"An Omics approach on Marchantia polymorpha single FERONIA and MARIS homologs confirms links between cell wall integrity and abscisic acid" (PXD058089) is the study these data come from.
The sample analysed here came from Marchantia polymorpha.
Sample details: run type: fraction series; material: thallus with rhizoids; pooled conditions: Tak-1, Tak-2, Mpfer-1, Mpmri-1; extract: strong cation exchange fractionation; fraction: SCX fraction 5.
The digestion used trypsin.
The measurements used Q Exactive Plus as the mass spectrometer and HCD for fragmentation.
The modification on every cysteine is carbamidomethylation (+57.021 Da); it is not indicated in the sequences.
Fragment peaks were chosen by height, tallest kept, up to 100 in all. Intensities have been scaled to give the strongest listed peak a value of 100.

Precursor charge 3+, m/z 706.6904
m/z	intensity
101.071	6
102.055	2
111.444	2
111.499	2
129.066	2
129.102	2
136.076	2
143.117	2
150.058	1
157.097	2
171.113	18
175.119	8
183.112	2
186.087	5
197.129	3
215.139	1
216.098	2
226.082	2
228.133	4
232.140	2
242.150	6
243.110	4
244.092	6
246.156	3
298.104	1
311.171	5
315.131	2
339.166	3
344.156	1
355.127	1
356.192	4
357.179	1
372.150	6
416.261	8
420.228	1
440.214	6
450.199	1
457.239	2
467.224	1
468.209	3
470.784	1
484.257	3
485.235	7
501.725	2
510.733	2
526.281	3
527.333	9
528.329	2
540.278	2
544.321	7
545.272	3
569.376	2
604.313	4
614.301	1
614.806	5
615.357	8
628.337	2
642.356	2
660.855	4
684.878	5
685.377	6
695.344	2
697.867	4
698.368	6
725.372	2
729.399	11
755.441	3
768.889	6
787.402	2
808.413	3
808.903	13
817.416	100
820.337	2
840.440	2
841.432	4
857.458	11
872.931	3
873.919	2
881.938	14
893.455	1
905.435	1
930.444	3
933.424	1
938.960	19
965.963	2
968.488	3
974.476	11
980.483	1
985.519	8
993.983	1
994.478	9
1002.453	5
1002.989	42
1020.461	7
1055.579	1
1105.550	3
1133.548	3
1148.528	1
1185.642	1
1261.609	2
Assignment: IGANEPSELSIQQNAQGLAR with a sodium ion in place of a proton (+21.982 Da); the site is not settled 0.90
Measured neutral mass: 2117.049 Da
Fragment matches: y15 2+ at 817.416; y19 2+ at 1002.989; y17 2+ at 938.960; b2 at 171.113; y16 2+ at 881.938; y15-NH3 2+ at 808.903; y8 at 857.458; y18 2+ at 974.476; y7 at 729.399; y19-NH3 2+ at 994.478; y9 at 985.519; y6 at 615.357; y4 at 416.261; y1 at 175.119; b5 at 485.235; b10 at 1020.461; y5 at 544.321; internal GANE at 372.150; b3 at 242.150; y14 2+ at 768.889; imm(Q) at 101.071; internal NE at 244.092; internal AN at 186.087; b10-H2O at 1002.453; internal QN at 243.110; b4 at 356.192; a11 at 1105.550; b5-NH3 at 468.209; y17-NH3 2+ at 930.444; b11 at 1133.548; y16-H2O 2+ at 872.931; b4-NH3 at 339.166; y2 at 246.156; y15-H2O 2+ at 808.413; y9-NH3 at 968.488; a2 at 143.117; internal NE-H2O at 226.082; b8 at 820.337; y18-NH3 2+ at 965.963; imm(E) at 102.055; a5 at 457.239; y13 2+ at 725.372; b12 at 1261.609; internal ANE at 315.131; internal GA at 129.066; internal NE-CO at 216.098; b5-H2O at 467.224; y19-H2O 2+ at 993.983; a9 at 905.435; y11 at 1185.642; b9 at 933.424